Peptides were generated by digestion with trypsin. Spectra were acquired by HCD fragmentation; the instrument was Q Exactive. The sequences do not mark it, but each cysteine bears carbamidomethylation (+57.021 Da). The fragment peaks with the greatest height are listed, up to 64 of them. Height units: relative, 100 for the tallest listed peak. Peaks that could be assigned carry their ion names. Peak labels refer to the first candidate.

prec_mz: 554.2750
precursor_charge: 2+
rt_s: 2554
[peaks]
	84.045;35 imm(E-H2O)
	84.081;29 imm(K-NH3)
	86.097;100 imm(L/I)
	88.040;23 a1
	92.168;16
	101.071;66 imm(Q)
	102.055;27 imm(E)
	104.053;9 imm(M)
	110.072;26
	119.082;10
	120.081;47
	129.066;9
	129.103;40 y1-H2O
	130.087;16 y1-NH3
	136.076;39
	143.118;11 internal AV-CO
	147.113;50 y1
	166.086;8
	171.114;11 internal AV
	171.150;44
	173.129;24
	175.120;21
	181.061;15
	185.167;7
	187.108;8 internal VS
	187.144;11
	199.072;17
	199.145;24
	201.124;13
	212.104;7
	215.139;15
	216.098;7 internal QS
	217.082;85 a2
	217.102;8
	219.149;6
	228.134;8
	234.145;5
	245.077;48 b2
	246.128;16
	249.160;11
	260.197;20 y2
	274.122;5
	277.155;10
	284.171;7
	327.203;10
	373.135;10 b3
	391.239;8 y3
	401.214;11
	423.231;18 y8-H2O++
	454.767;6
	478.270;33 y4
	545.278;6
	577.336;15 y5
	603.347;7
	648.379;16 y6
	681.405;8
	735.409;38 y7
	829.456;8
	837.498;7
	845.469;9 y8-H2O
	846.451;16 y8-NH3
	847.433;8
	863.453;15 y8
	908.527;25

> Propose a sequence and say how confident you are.
DEQSAVSMLK [99%]
Probable second peptide in the scan: VVAGVAAALAHK/2 at m/z 553.84, with 199.145 -> b2 | 284.171 -> y2 | 327.203 -> b4 | 681.405 -> y7 | 837.498 -> y9 | 908.527 -> y10